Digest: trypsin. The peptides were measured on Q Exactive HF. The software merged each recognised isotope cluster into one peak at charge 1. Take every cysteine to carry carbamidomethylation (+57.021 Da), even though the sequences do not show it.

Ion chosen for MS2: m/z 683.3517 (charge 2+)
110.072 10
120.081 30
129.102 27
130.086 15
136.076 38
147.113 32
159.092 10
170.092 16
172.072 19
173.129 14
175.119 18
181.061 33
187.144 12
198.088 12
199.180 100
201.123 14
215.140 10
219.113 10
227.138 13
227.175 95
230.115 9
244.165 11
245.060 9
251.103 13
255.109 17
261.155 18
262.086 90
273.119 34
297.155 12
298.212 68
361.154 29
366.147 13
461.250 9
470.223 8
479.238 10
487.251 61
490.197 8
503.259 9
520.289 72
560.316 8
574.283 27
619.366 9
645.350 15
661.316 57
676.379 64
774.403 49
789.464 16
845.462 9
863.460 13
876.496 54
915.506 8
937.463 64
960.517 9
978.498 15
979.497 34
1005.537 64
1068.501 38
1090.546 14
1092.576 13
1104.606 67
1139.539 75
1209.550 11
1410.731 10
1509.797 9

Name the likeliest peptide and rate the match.
LLAMYLSSPENK
Confidence in the match: 90%

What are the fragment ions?
* 129.102 = y1-H2O
* 130.086 = y1-NH3
* 136.076 = immonium Y
* 147.113 = y1
* 173.129 = LS-CO internal
* 199.180 = a2
* 201.123 = LS internal
* 227.175 = b2
* 261.155 = y2
* 298.212 = b3
* 366.147 = AMY internal
* 470.223 = y4-NH3
* 487.251 = y4
* 574.283 = y5
* 661.316 = y6
* 774.403 = y7
* 937.463 = y8
* 1068.501 = y9
* 1139.539 = y10

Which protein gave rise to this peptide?
Coatomer subunit epsilon-1 (At1g30630, Q9SA78), residues 76 to 87.